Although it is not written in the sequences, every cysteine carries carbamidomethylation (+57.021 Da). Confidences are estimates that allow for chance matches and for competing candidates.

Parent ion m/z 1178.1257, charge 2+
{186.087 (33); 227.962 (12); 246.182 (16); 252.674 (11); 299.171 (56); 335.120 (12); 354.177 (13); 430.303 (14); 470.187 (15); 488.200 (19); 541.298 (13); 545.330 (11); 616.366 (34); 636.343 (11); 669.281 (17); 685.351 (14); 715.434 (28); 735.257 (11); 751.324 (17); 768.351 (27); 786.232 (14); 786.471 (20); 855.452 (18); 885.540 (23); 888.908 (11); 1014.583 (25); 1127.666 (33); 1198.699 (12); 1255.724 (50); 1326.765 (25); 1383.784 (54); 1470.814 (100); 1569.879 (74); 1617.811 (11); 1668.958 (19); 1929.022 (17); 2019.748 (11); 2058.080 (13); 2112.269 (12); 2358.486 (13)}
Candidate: NAIEDGSVVSGAGALEVAVADALVK - 99%
Mods: none
Precursor mass error: +1.7 ppm
Explained intensity: 72%
Taxon: Sparus aurata
Observed mass: 2354.237 Da
Order taken from the database: N1-A2, E4-S7, A22-L23, V24-K25
Labelled peaks: 246.182: y(2) | 430.303: y(4) | 545.330: y(5) | 616.366: y(6) | 715.434: y(7) | 786.471: y(8) | 885.540: y(9) | 1014.583: y(10) | 1127.666: y(11) | 1198.699: y(12) | 1255.724: y(13) | 1326.765: y(14) | 1383.784: y(15) | 1470.814: y(16) | 1569.879: y(17) | 1668.958: y(18) | 186.087: b(2) | 299.171: b(3) | 669.281: b(7)-18 | 768.351: b(8)-18

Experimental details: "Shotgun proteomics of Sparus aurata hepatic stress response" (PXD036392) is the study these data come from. Species sampled: Sparus aurata. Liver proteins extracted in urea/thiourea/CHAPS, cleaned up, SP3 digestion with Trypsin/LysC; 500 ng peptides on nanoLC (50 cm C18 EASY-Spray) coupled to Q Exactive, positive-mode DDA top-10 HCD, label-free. Experimental condition: material: liver; trial: net handling; time: 45 days. Digestion was done with trypsin. Measured on Q Exactive.